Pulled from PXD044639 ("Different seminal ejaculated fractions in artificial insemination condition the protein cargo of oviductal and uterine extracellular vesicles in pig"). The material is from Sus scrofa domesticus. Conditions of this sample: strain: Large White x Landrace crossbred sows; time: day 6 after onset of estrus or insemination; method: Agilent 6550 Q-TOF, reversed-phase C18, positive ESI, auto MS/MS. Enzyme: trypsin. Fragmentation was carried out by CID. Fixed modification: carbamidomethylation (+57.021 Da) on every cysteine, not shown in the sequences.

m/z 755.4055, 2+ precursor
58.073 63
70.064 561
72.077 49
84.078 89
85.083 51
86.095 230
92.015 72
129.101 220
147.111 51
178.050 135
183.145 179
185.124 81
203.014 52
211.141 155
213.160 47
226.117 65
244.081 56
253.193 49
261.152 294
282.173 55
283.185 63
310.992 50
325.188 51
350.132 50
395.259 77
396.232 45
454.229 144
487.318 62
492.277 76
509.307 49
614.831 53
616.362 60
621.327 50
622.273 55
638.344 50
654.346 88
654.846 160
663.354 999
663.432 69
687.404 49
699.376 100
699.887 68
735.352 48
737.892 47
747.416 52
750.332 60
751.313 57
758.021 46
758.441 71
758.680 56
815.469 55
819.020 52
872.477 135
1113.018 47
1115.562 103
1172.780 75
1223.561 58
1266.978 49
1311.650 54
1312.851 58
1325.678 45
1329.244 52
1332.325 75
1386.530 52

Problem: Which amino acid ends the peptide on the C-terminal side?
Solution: K, that is, lysine.

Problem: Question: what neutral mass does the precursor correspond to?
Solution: 1508.796 Da, obtained as 2 × (m/z − 1.00728).

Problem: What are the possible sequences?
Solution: LAPLNEGGAAELLNK
Confidence: 99%

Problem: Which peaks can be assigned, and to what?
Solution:
70.064: Imm-P
86.095: Imm-L/I
129.101: y1-H2O
147.111: y1
185.124: b2
211.141: internal PL
261.152: y2
395.259: b4
454.229: internal PLNE
487.318: y4
492.277: b5-NH3
509.307: b5
614.831: y12(2+)
616.362: y5
621.327: b6-NH3
638.344: b6
654.346: y13-H2O(2+)
654.846: y13-NH3(2+)
663.354: y13(2+)
687.404: y6
735.352: b8-NH3
758.441: y7
815.469: y8
872.477: y9
1115.562: y11
1325.678: y13